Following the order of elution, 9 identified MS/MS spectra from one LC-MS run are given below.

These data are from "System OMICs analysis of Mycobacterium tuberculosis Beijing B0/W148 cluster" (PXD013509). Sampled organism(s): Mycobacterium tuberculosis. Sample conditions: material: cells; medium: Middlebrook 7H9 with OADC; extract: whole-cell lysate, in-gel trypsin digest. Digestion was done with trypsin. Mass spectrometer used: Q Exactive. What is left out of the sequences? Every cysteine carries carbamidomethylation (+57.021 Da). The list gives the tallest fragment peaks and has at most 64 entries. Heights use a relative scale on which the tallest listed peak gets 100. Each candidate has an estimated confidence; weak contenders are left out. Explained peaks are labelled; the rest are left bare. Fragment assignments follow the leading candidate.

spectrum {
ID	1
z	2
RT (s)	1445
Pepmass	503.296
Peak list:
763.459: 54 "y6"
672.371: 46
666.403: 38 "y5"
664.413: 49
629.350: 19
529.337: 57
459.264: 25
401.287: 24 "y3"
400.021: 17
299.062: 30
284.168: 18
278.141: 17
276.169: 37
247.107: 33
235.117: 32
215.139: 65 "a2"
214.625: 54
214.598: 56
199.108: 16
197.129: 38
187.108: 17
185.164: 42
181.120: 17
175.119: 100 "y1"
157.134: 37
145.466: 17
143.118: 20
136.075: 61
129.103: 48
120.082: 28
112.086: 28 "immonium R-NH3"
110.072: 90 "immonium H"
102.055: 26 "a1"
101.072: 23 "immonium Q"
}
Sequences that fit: {"ELPHQLLR": "90%"}

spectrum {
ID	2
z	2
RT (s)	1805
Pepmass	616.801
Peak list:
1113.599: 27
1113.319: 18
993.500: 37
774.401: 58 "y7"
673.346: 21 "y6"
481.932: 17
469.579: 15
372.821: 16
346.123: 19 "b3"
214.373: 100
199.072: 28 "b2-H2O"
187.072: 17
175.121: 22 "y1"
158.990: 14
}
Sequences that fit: {"DTEITAVACPR": "90%"}

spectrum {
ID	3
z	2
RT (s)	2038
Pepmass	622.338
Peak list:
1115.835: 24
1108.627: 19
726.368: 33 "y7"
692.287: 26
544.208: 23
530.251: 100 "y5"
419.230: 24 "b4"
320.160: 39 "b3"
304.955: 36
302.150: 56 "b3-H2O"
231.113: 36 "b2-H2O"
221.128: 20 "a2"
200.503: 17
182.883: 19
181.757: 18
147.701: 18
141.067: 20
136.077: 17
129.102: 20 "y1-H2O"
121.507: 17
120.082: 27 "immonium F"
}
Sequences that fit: {"FTAVVPVPNDGK": "90%"}

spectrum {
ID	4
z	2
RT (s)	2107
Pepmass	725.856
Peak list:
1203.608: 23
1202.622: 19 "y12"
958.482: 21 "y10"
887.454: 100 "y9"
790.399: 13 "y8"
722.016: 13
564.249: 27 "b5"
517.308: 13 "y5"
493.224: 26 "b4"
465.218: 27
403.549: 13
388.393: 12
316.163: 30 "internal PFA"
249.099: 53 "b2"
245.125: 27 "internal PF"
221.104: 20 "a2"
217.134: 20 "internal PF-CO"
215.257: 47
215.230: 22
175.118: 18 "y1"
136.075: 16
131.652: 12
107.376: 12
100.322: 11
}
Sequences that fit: {"(pyro)-QHPFAPASDTAGLR": "90%"}

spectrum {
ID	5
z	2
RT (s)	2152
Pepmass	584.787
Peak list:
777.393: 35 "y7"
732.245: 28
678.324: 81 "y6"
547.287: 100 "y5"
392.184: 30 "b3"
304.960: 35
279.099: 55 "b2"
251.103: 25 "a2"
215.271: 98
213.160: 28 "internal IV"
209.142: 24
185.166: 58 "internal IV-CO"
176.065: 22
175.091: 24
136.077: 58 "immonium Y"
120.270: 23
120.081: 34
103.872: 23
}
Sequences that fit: {"YDIVMPTSSR": "90%"}

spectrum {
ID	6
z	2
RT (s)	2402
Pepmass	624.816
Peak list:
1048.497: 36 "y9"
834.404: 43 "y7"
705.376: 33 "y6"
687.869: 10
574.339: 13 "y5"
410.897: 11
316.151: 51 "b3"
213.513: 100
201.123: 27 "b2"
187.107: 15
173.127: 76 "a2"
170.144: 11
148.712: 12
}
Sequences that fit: {"SLDVEMTAVQR": "99%"}

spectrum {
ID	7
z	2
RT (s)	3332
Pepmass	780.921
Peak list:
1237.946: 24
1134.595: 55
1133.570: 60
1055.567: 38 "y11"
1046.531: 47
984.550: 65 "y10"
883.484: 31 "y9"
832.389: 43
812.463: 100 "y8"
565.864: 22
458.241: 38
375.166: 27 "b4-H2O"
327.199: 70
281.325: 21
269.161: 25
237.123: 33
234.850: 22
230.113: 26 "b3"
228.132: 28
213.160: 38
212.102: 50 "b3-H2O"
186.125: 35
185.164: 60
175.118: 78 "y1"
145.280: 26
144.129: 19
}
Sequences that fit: {"GATYLATAPGELGLAR": "90%"}

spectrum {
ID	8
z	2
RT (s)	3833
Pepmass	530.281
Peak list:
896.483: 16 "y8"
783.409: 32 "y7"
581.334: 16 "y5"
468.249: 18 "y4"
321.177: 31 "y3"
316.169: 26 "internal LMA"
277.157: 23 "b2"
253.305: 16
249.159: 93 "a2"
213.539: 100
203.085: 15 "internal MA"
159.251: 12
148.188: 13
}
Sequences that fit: {"YLMALFSSK": "99%"}

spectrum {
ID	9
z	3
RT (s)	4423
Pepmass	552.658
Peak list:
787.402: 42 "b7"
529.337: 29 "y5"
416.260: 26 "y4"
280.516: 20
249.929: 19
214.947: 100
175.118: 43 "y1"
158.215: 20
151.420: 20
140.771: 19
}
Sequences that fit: {"TGLRPFDVQLLGALR": "90%"}